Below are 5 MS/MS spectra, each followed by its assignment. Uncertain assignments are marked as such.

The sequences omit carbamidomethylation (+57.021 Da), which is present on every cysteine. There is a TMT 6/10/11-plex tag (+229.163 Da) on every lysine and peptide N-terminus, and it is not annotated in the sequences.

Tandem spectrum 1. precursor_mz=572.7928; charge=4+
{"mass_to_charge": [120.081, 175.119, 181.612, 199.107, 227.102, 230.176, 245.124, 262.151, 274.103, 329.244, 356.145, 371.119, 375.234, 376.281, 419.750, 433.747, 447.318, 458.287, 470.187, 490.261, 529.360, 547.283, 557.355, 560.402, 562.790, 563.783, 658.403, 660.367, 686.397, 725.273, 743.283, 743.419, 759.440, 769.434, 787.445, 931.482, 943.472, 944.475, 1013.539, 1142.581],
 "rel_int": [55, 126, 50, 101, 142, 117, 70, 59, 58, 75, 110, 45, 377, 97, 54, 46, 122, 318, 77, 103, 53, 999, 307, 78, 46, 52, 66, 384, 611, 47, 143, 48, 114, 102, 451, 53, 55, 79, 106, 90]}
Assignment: VEVETPEENTGDVIGDLSR - secure, 99%
Ions assigned: 547.283 -> y5, 686.397 -> b4, 787.445 -> b5, 660.367 -> y6, 375.234 -> y3, 458.287 -> b2, 557.355 -> b3, 227.102 -> int PE, 175.119 -> y1, 759.440 -> y7, 356.145 -> int PEE, 1013.539 -> b7, 490.261 -> y4, 769.434 -> b5-H2O, 199.107 -> int TP, 1142.581 -> b8, 470.187 -> int PEEN, 329.244 -> b1, 245.124 -> y2-NH3, 658.403 -> a4, 262.151 -> y2, 274.103 -> int TGD, 931.482 -> y9, 529.360 -> a3

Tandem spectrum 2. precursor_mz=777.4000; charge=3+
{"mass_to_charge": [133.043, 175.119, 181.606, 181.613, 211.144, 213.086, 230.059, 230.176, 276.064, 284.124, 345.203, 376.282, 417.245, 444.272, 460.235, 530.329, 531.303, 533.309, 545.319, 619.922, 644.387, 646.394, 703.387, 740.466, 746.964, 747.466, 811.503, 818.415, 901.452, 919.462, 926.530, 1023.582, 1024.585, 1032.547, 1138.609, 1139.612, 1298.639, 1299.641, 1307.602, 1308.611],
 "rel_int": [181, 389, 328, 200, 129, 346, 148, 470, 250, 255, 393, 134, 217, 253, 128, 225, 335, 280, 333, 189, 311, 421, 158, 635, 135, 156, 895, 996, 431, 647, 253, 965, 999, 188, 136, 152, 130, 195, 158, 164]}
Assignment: DVTTGDTLCDPDAPIILER - secure, 99%
Ions assigned: 1024.585 -> y9 isotope, 818.415 -> b6, 1023.582 -> y9, 811.503 -> y7, 919.462 -> b7, 740.466 -> y6, 901.452 -> b7-H2O, 175.119 -> y1, 213.086 -> int DP, 545.319 -> b3, 284.124 -> int PDA, 926.530 -> y8, 276.064 -> int CD, 530.329 -> y4, 417.245 -> y3, 1299.641 -> y11 isotope, 1032.547 -> b8, 133.043 -> imm C(cam), 1308.611 -> b10 isotope, 1307.602 -> b10, 703.387 -> b5, 1139.612 -> y10 isotope, 1138.609 -> y10, 1298.639 -> y11, 211.144 -> int PI

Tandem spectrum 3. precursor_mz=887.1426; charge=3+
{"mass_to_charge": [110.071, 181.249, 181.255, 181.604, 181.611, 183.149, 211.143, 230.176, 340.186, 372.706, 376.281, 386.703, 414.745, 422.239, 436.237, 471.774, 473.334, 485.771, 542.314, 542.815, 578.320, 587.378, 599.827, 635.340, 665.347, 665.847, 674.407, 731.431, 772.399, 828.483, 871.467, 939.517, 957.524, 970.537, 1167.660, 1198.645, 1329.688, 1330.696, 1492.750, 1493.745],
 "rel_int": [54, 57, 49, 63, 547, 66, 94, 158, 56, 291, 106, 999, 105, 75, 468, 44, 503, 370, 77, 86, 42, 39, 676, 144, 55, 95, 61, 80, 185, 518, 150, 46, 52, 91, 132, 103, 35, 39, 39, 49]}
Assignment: GQYGHVVIDMYPLEPGSNPK - secure, 99%
Ions assigned: 386.703 -> b5^2+, 599.827 -> b9^2+, 828.483 -> y6, 473.334 -> y2, 436.237 -> b6^2+, 485.771 -> b7^2+, 772.399 -> b5, 871.467 -> b6, 635.340 -> b4, 1167.660 -> y9, 376.281 -> y1, 414.745 -> y6^2+, 1198.645 -> b9, 211.143 -> int PL, 970.537 -> b7, 542.815 -> b8^2+ isotope, 731.431 -> y5, 542.314 -> b8^2+, 183.149 -> int PL-CO, 674.407 -> y4, 340.186 -> int PLE, 665.347 -> b10^2+, 110.071 -> imm H, 957.524 -> y7, 1493.745 -> b11 isotope, 939.517 -> y7-H2O, 578.320 -> b3, 587.378 -> y3, 1330.696 -> b10 isotope, 1492.750 -> b11, 1329.688 -> b10

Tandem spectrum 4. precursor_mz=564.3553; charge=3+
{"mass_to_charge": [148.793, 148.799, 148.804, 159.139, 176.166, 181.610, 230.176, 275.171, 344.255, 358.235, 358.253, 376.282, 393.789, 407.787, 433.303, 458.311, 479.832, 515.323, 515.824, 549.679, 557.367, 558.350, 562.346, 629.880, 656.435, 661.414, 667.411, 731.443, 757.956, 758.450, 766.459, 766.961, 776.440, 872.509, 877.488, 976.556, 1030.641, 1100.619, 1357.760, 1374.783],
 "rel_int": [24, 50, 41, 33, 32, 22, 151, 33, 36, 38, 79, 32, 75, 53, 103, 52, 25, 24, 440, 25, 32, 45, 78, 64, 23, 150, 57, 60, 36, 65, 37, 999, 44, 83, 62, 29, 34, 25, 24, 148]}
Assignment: QKVTDVEGK - secure, 99%
Ions assigned: 515.824 -> b5^2+, 661.414 -> y4, 433.303 -> y2, 358.253 -> b2^2+, 562.346 -> y3, 629.880 -> b7^2+, 877.488 -> y6, 667.411 -> y8^2+, 407.787 -> b3^2+, 458.311 -> b4^2+, 558.350 -> precursor-H2O^3+, 776.440 -> y5, 358.235 -> b1, 1030.641 -> b5, 376.282 -> y1, 976.556 -> y7

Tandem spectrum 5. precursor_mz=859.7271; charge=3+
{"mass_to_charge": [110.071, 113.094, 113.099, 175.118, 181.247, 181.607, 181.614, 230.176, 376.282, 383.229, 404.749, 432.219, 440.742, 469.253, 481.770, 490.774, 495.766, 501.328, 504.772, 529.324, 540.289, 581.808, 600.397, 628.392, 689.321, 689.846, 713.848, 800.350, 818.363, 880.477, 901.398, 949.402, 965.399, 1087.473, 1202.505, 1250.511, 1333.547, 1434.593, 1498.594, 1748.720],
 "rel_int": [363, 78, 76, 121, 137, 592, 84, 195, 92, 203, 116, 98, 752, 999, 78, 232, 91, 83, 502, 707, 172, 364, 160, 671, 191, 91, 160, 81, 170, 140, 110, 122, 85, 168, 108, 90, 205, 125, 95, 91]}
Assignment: IGEVHDGAATMDWM[Oxidation]EQEQER - uncertain, 50%; or IGEVHDGAATM[Oxidation]DWMEQEQER - uncertain, 45%
Too few site-determining ions to place the modification firmly.
Ions assigned for the leading candidate: 469.253 -> b7^2+, 440.742 -> b6^2+, 529.324 -> b3, 628.392 -> b4, 504.772 -> b8^2+, 581.808 -> b10-H2O^2+, 110.071 -> imm H, 1333.547 -> y10-CH4SO, 383.229 -> b5^2+, 689.321 -> y5, 540.289 -> b9^2+, 818.363 -> y6, 600.397 -> a4, 713.848 -> b12^2+, 880.477 -> b6, 1434.593 -> y11-CH4SO, 175.118 -> y1, 901.398 -> y7-CH4SO, 1202.505 -> y9-CH4SO, 432.219 -> y3, 1498.594 -> y11, 495.766 -> b8-H2O^2+, 1748.720 -> y15-CH4SO, 965.399 -> y7, 501.328 -> a3, 800.350 -> y6-H2O

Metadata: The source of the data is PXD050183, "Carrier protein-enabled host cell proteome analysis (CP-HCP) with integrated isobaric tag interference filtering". Taxon: Escherichia coli. Sample conditions: strain: DH5-alpha; material: cell lysate digest; medium: LB broth. Digested with trypsin. Instrument used: Orbitrap Fusion. Fragmentation used: HCD.